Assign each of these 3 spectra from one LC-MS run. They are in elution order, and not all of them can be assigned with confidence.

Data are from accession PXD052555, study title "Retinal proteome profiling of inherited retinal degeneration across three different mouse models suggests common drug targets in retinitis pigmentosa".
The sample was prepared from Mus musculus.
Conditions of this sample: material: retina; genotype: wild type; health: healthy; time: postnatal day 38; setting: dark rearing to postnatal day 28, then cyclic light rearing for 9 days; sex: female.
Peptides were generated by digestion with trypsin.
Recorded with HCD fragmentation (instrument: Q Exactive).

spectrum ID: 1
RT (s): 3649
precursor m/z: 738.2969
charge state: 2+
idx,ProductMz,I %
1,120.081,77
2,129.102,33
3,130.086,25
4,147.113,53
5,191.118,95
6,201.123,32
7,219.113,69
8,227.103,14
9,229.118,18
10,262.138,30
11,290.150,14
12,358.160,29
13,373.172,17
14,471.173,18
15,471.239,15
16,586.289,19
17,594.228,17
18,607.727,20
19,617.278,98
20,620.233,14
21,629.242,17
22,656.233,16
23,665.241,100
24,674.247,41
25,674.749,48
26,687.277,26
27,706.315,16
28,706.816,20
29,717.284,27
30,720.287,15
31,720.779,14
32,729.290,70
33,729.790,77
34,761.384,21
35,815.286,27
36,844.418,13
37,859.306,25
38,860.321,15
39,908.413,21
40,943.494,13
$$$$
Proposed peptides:
* AFASDITDPEEDK with a calcium ion in place of two protons (+37.947 Da) (unlocalised) | 0.40
Peak assignments: 120.081 Imm-F; 129.102 y1-H2O+; 130.086 y1-NH3+; 147.113 y1+; 191.118 a2+; 219.113 b2+; 227.103 internal PE; 262.138 y2+; 290.150 b3+; 373.172 y3-H2O+; 471.173 internal DPEE; 617.278 y5+; 620.233 y11-H2O++; 629.242 y11++; 729.290 precursor-H2O++; 729.790 precursor-H2O++ iso1; 859.306 b8+

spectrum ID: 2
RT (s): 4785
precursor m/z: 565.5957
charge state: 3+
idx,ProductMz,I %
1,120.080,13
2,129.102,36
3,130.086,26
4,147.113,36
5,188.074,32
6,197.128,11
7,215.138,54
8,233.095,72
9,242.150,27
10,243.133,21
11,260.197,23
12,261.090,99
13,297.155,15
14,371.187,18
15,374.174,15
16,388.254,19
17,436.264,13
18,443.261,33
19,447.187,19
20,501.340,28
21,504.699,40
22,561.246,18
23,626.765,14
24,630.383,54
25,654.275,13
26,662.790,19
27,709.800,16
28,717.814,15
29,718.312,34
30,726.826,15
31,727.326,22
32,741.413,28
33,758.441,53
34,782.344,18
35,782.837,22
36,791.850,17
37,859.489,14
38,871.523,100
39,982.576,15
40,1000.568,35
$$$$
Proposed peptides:
* LEQGQAIDDLMPAQK, carrying a calcium ion in place of two protons (+37.947 Da) at an undetermined site | 0.40
Peak assignments: 129.102 y1-H2O+; 130.086 y1-NH3+; 147.113 y1+; 215.138 a2+; 243.133 b2+; 297.155 internal PAQ; 371.187 b3+; 443.261 y4+; 561.246 y10-H2O++; 654.275 y12-NH3++; 662.790 y12++; 717.814 y13-H2O++; 718.312 y13-NH3++; 726.826 y13++; 727.326 y13++ iso1; 782.344 y14-H2O++; 782.837 y14-NH3++

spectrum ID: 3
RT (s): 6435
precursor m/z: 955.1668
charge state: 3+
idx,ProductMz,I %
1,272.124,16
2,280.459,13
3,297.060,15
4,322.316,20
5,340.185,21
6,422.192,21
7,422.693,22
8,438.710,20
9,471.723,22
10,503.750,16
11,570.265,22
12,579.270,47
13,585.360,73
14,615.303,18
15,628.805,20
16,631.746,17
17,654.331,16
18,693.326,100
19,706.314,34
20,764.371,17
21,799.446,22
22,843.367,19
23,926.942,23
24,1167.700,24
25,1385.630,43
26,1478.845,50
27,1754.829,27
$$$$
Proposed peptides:
* [Carbamidomethyl]-RDYVDHVSQVEPVDGVVLVDPELVK | 0.30
Peak assignments: 272.124 internal VDG; 340.185 internal PEL; 422.192 b6++; 422.693 b6++ iso1; 471.723 b7++; 570.265 b9-H2O++; 579.270 b9++; 585.360 y5+; 628.805 b10++; 693.326 b11++; 706.314 b5+; 799.446 y7+; 843.367 b6+; 926.942 b16++; 1167.700 y11+; 1385.630 b11+; 1478.845 y14+